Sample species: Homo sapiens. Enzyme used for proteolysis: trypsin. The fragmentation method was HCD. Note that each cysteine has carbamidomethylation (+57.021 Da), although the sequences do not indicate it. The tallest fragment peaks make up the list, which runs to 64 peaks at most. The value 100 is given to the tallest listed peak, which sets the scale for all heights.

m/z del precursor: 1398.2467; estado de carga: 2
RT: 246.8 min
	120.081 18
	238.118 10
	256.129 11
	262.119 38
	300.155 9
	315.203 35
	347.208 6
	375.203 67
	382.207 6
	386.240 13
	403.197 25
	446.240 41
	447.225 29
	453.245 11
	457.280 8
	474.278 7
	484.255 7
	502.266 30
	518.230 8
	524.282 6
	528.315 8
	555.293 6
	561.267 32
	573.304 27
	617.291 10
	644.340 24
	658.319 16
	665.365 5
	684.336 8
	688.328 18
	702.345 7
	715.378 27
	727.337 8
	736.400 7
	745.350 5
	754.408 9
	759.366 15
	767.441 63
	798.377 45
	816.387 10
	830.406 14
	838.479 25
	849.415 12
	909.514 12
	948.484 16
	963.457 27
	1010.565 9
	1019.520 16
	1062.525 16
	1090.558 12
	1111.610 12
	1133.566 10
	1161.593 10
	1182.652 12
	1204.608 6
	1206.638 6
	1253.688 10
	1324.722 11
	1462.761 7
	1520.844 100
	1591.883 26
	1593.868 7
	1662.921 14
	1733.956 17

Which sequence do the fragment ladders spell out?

Precursor neutral mass is 2794.479 Da (m/z 1398.2467, charge state 2+).

y series, reading in from the C-terminus, initial value water plus a proton (19.018):
y(n) 315.203: +296.185 = residues not identified by this step
y(n) 386.240: +71.037 = A
y(n) 457.280: +71.040 = A
y(n) 528.315: +71.035 = A
y(n) 767.441: +239.126 = residues not identified by this step
y(n) 838.479: +71.038 = A
y(n) 909.514: +71.035 = A
y(n) 1010.565: +101.051 = T
y(n) 1111.610: +101.045 = T
y(n) 1182.652: +71.042 = A
y(n) 1253.688: +71.036 = A
y(n) 1324.722: +71.034 = A
y(n) 1520.844: +196.122 = a mass that would fit P + V
y(n) 1591.883: +71.039 = A
y(n) 1662.921: +71.038 = A
y(n) 1733.956: +71.035 = A
The last y ion falls 1061.53 short of MH+, which corresponds to residues not identified by this step

b series | from N-terminus | start H+ (1.007):
b2 262.119: +261.112 = a mass that would fit F + N
b3 375.203: +113.084 = L/I
b4 446.240: +71.037 = A
b5 561.267: +115.027 = D
b6 658.319: +97.052 = P
b7 745.350: +87.031 = S
b8 816.387: +71.037 = A
b9 963.457: +147.070 = F
b10 1062.525: +99.068 = V
b11 1133.566: +71.041 = A
b12 1204.608: +71.042 = A

Partial sequence: [261.112]LADPSAFVAAA[196.122]AAATTAA[239.126]AAA[296.185]. L stands for leucine or isoleucine, which have the same mass.

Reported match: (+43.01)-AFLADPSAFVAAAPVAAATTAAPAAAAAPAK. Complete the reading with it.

(+43.01)-AF accounts for the 261.112 gap (calc. 261.111).
PV accounts for the 196.122 gap (calc. 196.121).
PAA accounts for the 239.126 gap (calc. 239.127).
PAK accounts for the 296.185 gap (calc. 296.185).
Calculated mass 2794.465 Da; observed 2794.479 Da.

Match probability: 99%
Ion assignments: 120.081 immonium F; 238.118 internal-PSA-H2O; 256.129 internal-PSA; 262.119 b2; 300.155 internal-LAD; 315.203 y3; 347.208 a3; 375.203 b3; 382.207 internal-PAAAA; 386.240 y4; 403.197 internal-PSAF; 446.240 b4; 447.225 internal-FLAD; 453.245 internal-PAAAAA; 457.280 y5; 502.266 internal-PSAFV; 528.315 y6; 561.267 b5; 573.304 internal-PSAFVA; 658.319 b6; 727.337 b7-H2O; 745.350 b7; 767.441 y9; 798.377 b8-H2O; 816.387 b8; 838.479 y10; 909.514 y11; 963.457 b9; 1010.565 y12; 1062.525 b10; 1111.610 y13; 1133.566 b11; 1182.652 y14; 1204.608 b12; 1253.688 y15; 1324.722 y16; 1520.844 y18; 1591.883 y19; 1662.921 y20; 1733.956 y21